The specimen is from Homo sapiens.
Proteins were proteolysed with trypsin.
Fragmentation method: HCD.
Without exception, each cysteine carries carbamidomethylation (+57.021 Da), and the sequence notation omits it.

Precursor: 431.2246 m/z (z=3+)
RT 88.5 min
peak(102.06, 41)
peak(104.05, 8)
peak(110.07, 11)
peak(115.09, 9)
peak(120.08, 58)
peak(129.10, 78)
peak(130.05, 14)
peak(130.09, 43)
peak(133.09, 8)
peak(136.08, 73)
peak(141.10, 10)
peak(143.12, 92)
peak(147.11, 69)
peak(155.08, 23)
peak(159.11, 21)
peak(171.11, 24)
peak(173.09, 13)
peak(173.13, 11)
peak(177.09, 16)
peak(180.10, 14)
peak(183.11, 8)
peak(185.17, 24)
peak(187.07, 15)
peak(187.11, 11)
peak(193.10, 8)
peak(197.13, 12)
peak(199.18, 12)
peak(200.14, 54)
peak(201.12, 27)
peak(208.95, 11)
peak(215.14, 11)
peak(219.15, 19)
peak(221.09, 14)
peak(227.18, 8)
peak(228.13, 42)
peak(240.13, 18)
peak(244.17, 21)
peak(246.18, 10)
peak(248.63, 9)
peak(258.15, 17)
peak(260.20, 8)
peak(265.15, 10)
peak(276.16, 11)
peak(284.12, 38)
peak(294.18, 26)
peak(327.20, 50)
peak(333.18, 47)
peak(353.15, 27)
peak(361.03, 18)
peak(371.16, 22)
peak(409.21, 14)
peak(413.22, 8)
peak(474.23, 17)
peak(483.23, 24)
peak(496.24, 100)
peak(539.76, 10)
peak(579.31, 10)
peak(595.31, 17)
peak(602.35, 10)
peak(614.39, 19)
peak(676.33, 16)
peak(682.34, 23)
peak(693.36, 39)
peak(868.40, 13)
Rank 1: NLVPGESVYGEK (prob. 0.99)
Formula: C57H90N14O20
Theoretical neutral mass: 1290.6456 Da
Error: +4.9 ppm
Source protein: rRNA 2'-O-methyltransferase fibrillarin (FBL, P22087)
Location: 110-121
Taxon: Homo sapiens
Neutral mass: 1290.652 Da
Residues the ladder does not order: N1-L2, P4-E6
Fragment matches: {"102.06": "Imm-E", "129.10": "y1-H2O", "130.09": "y1-NH3", "136.08": "Imm-Y", "147.11": "y1", "200.14": "a2", "228.13": "b2", "248.63": "y4++", "258.15": "y2-H2O", "276.16": "y2", "284.12": "PGE internal", "327.20": "b3", "333.18": "y3", "371.16": "PGES internal", "474.23": "y9-H2O++", "483.23": "y9++", "496.24": "y4", "595.31": "y5", "682.34": "y6"}